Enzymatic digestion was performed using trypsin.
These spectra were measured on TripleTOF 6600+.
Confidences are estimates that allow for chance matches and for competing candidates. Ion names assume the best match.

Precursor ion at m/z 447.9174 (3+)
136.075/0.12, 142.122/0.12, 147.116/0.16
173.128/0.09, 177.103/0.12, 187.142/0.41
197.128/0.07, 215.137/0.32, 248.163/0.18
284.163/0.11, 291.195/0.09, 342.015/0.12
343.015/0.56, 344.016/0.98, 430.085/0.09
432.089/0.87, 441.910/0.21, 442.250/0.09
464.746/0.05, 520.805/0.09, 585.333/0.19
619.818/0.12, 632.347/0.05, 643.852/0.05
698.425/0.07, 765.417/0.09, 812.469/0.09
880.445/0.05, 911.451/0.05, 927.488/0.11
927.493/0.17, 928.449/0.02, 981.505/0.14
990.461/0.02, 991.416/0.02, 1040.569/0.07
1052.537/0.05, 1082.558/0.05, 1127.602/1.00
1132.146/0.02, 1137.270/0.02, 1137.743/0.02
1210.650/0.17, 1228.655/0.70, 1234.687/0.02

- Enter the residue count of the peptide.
  12 residues long.

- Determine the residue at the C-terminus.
  K (lysine).

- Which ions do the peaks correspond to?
  248.163,y2 +TK
585.333,y5 +SHL
698.425,y6 +L
812.469,y7 +N
927.488,y8 +D
1040.569,y9 +L
1127.602,y10 +S
1228.655,y11 +T
215.137,b2 +LT
981.505,b9
1210.650,y11-H2O
197.128,b2-H2O
284.163,b3-H2O
187.142,a2
441.910,p-H2O 3+
442.250,p-NH3 3+

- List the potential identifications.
  * LTSLDNLSHLTK (firm, 99%)

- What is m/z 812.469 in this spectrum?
  The identity of the m/z 812.469 peak is y7: the last 7 residues (NLSHLTK), charge 1+.